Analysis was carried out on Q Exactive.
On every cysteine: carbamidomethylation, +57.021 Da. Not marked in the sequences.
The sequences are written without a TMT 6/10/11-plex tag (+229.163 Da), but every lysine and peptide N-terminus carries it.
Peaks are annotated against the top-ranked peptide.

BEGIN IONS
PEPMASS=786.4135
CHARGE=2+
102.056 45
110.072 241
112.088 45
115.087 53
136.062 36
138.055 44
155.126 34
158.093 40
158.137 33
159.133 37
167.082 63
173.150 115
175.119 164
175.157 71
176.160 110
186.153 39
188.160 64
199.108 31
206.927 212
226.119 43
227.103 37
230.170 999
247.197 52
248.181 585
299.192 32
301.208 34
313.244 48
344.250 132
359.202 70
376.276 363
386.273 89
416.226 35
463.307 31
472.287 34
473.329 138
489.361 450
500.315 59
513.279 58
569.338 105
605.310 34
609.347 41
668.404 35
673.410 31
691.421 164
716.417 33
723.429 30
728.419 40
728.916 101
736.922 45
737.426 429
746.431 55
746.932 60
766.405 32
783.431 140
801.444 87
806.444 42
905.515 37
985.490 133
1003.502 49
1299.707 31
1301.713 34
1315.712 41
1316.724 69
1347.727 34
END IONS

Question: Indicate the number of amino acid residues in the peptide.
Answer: Length: 9 residues.

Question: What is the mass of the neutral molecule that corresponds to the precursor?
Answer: 1570.812 Da, i.e. (m/z − 1.00728) × 2.

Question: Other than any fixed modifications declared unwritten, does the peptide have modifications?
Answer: Affirmative: phosphorylation on S3.

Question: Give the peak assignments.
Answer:
mz,ion
230.170,cleaved tag
489.361,y(2)+
737.426,prec-H3PO4++
376.276,y(1)+
691.421,y(4)+
783.431,b(5)-H3PO4+
985.490,b(7)-H3PO4+
569.338,b(3)-H3PO4+
386.273,b(1)+
500.315,b(2)+
112.088,Imm-R-NH3
806.444,y(5)+
905.515,y(6)+
668.404,b(4)-H3PO4+
673.410,y(4)-H2O+

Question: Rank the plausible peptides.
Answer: RNS(+79.97)VDSDLK 0.99

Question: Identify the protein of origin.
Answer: SMC5-SMC6 complex localization factor protein 2 (SLF2, Q8IX21), residues 338 to 346.

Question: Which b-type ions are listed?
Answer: b1 and b2.

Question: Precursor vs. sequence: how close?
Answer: The calculated m/z equals 786.4134; accordingly, the error equals +0.2 ppm.